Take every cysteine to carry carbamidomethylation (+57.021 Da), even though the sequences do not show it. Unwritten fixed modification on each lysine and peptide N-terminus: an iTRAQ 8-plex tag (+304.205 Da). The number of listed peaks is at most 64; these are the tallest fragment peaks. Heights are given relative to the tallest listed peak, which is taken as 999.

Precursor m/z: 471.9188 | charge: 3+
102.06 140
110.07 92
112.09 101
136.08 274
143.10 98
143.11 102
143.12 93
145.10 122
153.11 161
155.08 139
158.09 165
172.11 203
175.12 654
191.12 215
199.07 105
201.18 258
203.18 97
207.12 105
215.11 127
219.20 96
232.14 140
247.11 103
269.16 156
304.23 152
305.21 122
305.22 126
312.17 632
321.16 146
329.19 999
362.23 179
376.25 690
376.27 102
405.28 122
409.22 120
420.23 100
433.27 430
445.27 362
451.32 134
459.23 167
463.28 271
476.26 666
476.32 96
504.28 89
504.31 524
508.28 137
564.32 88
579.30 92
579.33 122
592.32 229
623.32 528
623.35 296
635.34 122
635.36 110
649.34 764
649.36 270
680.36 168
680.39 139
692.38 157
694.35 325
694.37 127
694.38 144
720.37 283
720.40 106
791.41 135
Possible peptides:
  ASEGAAFFPGR (0.99)
Molecular formula: C57[13C]7H96N17[15N]O18
Bonds covered: 10 of 10
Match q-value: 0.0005
Protein match: Phenylalanine--tRNA ligase beta subunit (FARSB, A0ABI7ZBD6)
Stretches of unproven order: none
Peak labels:
102.06 140 unassigned
110.07 92 unassigned
112.09 101 immonium R-NH3
136.08 274 unassigned
143.10 98 unassigned
143.11 102 unassigned
143.12 93 unassigned
145.10 122 unassigned
153.11 161 unassigned
155.08 139 int. PG
158.09 165 y1-NH3
172.11 203 unassigned
175.12 654 y1
191.12 215 unassigned
199.07 105 unassigned
201.18 258 unassigned
203.18 97 unassigned
207.12 105 unassigned
215.11 127 y2-NH3
219.20 96 unassigned
232.14 140 y2
247.11 103 unassigned
269.16 156 unassigned
304.23 152 unassigned
305.21 122 unassigned
305.22 126 unassigned
312.17 632 y5++
321.16 146 unassigned
329.19 999 y3
362.23 179 unassigned
376.25 690 b1
376.27 102 unassigned
405.28 122 unassigned
409.22 120 unassigned
420.23 100 unassigned
433.27 430 unassigned
445.27 362 b2-H2O
451.32 134 unassigned
459.23 167 y4-NH3
463.28 271 b2
476.26 666 y4
476.32 96 unassigned
504.28 89 unassigned
504.31 524 unassigned
508.28 137 unassigned
564.32 88 a3
579.30 92 unassigned
579.33 122 unassigned
592.32 229 b3
623.32 528 y5
623.35 296 unassigned
635.34 122 unassigned
635.36 110 unassigned
649.34 764 b4
649.36 270 unassigned
680.36 168 unassigned
680.39 139 unassigned
692.38 157 a5
694.35 325 unassigned
694.37 127 y6
694.38 144 unassigned
720.37 283 b5
720.40 106 unassigned
791.41 135 b6

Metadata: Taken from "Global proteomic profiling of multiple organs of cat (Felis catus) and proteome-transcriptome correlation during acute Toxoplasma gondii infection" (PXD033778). In terms of species, the sample is from Felis catus. Digestion of the proteins employed trypsin. The spectra were recorded on TripleTOF 5600.